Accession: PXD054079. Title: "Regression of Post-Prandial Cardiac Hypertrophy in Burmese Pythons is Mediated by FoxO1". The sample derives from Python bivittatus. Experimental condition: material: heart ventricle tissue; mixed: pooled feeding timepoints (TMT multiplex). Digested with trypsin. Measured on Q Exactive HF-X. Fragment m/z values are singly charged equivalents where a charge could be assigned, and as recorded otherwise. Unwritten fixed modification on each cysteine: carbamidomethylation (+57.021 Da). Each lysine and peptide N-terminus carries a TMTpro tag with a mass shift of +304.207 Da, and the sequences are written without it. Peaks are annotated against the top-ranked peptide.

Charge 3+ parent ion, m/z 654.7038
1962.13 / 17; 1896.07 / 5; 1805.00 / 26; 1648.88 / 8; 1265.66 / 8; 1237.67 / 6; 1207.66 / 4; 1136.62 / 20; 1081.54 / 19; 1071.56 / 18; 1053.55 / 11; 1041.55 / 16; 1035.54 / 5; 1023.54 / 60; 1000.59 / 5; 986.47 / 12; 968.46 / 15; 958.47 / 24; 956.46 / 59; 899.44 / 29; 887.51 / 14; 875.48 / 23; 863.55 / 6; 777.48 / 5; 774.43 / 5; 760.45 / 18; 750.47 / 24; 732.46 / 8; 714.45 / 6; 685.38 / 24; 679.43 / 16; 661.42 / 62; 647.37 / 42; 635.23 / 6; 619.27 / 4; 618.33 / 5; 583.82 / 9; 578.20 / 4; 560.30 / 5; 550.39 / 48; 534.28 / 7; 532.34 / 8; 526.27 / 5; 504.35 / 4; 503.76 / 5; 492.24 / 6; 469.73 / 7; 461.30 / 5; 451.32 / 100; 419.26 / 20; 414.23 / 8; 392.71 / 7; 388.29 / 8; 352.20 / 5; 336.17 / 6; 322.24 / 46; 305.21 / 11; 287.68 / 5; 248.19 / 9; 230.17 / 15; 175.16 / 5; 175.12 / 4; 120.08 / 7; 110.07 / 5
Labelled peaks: no assignments
Peptide call: no reliable match